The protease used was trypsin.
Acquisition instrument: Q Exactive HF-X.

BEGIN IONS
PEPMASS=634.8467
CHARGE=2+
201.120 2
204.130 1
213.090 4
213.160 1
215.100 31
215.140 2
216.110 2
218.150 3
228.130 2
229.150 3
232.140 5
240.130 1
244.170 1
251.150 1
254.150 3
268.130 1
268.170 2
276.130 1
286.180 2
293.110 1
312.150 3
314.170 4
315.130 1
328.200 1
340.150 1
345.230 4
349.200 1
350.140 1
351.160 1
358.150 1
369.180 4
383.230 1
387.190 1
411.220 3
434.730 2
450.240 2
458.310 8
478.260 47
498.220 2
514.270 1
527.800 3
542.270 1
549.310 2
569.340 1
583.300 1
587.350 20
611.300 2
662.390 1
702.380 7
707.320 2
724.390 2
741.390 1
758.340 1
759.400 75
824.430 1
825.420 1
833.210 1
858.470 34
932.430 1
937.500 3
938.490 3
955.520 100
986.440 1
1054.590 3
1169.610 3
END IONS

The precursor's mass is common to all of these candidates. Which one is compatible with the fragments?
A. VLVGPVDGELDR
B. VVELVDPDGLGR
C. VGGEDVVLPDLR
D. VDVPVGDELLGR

Candidate D: VDVPVGDELLGR.

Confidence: 0.99
What each peak is:
mz,ion
232.14,y2
345.23,y3
458.31,y4
587.35,y5
702.38,y6
759.40,y7
858.47,y8
955.52,y9
478.26,y9^2
1054.59,y10
527.80,y10^2
1169.61,y11
215.10,b2
314.17,b3
411.22,b4
328.20,y3-NH3
569.34,y5-H2O
741.39,y7-H2O
937.50,y9-H2O
938.49,y9-NH3
549.31,b6-H2O
286.18,a3
383.23,a4
254.15,PVG internal
498.22,PVGDE internal
611.30,PVGDEL internal